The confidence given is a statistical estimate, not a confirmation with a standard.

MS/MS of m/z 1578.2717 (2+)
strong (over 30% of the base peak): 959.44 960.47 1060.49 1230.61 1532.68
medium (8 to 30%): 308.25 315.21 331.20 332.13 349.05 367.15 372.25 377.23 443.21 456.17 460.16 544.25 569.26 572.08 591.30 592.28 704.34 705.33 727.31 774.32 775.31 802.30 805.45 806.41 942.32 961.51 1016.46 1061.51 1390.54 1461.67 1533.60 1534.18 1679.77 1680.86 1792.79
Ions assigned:
- 331.20: y3
- 460.16: y4
- 591.30: y5
- 704.34: y6
- 805.45: y7
- 959.44: y9
- 1060.49: y10
- 1230.61: y12
- 1390.54: y13
- 1461.67: y14
- 1532.68: y15
- 1679.77: y16
- 1792.79: y17
- 377.23: b3
- 443.21: y4-NH3
- 802.30: b7-NH3
- 1016.46: b10-H2O
- 349.05: a3
- 960.47: y9 isotope
- 1533.60: y15 isotope
- 1680.86: y16 isotope
What it could be:
  VYNAEELASGETVLFAAC[Carbamidomethyl]GITPGTLMEGVR 99%
Mods: carbamidomethylation on C18
Chemical formula: C137H219N35O46S2
Calculated monoisotopic mass: 3154.5315 Da
Share of listed intensity explained: 65%
Backbone bonds with an ion: 14 of 29
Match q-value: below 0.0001
Protein's organism: Trichodesmium erythraeum
Neutral mass: 3154.529 Da
Order taken from the database: V1-N3, A4-V13, G19-I20, P22-G23, G28-R30

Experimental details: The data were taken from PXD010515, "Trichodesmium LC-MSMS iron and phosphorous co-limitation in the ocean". The sample was obtained from Trichodesmium erythraeum IMS101. Sample details: strain: IMS101. Digestion protease: trypsin. For these measurements the instrument was Orbitrap Fusion. Fragment masses are of low resolution, good to about 0.5 m/z.